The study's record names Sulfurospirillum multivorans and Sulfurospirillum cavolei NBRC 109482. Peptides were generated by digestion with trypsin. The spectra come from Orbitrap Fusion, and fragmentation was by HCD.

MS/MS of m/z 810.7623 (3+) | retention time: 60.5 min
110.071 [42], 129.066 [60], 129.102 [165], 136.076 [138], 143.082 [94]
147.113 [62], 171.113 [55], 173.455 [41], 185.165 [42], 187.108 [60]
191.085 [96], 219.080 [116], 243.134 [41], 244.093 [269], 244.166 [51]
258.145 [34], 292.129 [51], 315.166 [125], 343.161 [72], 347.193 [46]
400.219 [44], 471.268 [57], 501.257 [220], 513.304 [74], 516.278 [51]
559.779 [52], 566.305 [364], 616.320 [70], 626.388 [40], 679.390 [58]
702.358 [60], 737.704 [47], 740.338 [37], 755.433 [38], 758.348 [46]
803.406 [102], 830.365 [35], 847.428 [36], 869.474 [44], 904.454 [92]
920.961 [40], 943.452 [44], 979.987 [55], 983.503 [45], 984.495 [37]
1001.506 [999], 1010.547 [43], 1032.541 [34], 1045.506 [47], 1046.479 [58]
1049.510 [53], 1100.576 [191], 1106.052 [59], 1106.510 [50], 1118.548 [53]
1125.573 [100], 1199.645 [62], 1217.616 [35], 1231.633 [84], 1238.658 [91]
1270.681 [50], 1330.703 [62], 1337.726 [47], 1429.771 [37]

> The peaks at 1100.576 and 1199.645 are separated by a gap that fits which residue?
The two peaks differ by 99.069; this matches valine (V), residue mass 99.068.

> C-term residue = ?
K, that is, lysine.

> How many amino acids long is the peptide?
22 amino acid residues.

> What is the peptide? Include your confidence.
1) IKN[Deamidated]GVIENYQAVVPTTWNASPK (high)

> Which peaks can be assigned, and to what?
- 129.102: y(1)-H2O
- 136.076: Y immonium
- 147.113: y(1)
- 171.113: internal AV
- 243.134: internal IE
- 244.093: internal EN
- 244.166: y(2)
- 292.129: internal YQ
- 400.219: internal KN[Deamidated]GV
- 501.257: y(9) 2+
- 513.304: b(5)
- 516.278: y(5)
- 616.320: b(11) 2+
- 626.388: b(6)
- 702.358: y(6)
- 755.433: b(7)
- 803.406: y(7)
- 869.474: b(8)
- 904.454: y(8)
- 983.503: y(9)-H2O
- 1001.506: y(9)
- 1032.541: b(9)
- 1100.576: y(10)
- 1199.645: y(11)
- 1231.633: b(11)
- 1270.681: y(12)
- 1330.703: b(12)
- 1429.771: b(13)

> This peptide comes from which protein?
Nickel-dependent hydrogenase large subunit (CFH80_07085, A0A2D3W809, Sulfurospirillum cavolei), residues 497 to 518 (other genes whose proteins hold it: 1).

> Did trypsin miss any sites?
No cut occurred after K2, so the count is 1.